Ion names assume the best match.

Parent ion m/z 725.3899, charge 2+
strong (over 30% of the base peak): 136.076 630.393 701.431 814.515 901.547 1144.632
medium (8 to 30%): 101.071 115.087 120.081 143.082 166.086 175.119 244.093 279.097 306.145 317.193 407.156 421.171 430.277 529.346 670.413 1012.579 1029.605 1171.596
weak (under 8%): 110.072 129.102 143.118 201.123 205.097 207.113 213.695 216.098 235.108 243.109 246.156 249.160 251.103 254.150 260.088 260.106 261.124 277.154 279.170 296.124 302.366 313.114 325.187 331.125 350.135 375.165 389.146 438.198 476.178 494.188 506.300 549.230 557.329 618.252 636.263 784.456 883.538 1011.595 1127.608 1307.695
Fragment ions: 175.119 y1 | 246.156 y2 | 317.193 y3 | 430.277 y4 | 529.346 y5 | 630.393 y6 | 701.431 y7 | 814.515 y8 | 901.547 y9 | 1029.605 y10 | 1144.632 y11 | 1307.695 y12 | 143.082 b2 | 306.145 b3 | 421.171 b4 | 549.230 b5 | 636.263 b6 | 883.538 y9-H2O | 1011.595 y10-H2O | 1012.579 y10-NH3 | 506.300 y10-H2O++ | 1127.608 y11-NH3 | 618.252 b6-H2O | 115.087 a2 | 201.123 internal SI | 207.113 internal AY-CO | 216.098 internal QS | 235.108 internal AY | 244.093 internal DQ | 251.103 internal YD-CO | 279.097 internal YD | 313.114 internal DQS-H2O | 331.125 internal DQS | 350.135 internal AYD | 407.156 internal YDQ | 494.188 internal YDQS | 101.071 Q immonium | 136.076 Y immonium
Best hit: AAYDQSIATVIAAR (confident)
Mods: none
Monoisotopic mass: 1448.7623 Da
Precursor error: +2.0 ppm
Matched intensity: 83%
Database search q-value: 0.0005
Neutral mass: 1448.765 Da

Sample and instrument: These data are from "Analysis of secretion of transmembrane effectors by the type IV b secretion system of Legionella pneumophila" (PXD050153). Material from Legionella pneumophila was analysed. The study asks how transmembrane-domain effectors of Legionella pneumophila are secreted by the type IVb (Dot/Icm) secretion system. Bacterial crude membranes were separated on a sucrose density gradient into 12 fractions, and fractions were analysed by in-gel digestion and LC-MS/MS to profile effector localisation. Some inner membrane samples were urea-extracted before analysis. The peptides come from proteins digested with trypsin. Spectra were acquired by HCD fragmentation; the instrument was Q Exactive.